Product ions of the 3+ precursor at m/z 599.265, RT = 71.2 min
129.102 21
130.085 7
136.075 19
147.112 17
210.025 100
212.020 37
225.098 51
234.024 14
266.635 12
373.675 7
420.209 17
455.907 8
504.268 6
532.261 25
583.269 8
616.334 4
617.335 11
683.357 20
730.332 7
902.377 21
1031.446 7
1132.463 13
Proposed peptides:
- SHVAHM(+15.99)SQGDFYGSEK, fairly confident
Modified residues: oxidation on M6
Chemical formula: C76H110N22O27S
Monoisotopic mass: 1794.7631 Da
Cleavages seen: 7 of 15
Observed mass: 1794.773 Da
Residues whose order the peaks leave open: S1-H2, V3-H5, M6-Q8, G9-D10, G13-E15
Fragment assignments: 147.112 y1, 420.209 y4, 583.269 y5, 730.332 y6, 902.377 y8, 225.098 b2, 532.261 b5, 266.635 b5++, 129.102 y1-H2O, 130.085 y1-NH3, 504.268 a5, 136.075 imm Y

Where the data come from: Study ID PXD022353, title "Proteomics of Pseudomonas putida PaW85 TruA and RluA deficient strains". Species of origin: Pseudomonas putida KT2440. Sample conditions: strain: PaW85 (KT2440 isogenic); material: whole cells; genotype: truA deletion; medium: M9 glucose + casamino acids; time: mid-log phase. Cleavage enzyme: trypsin. Recorded on LTQ Orbitrap XL.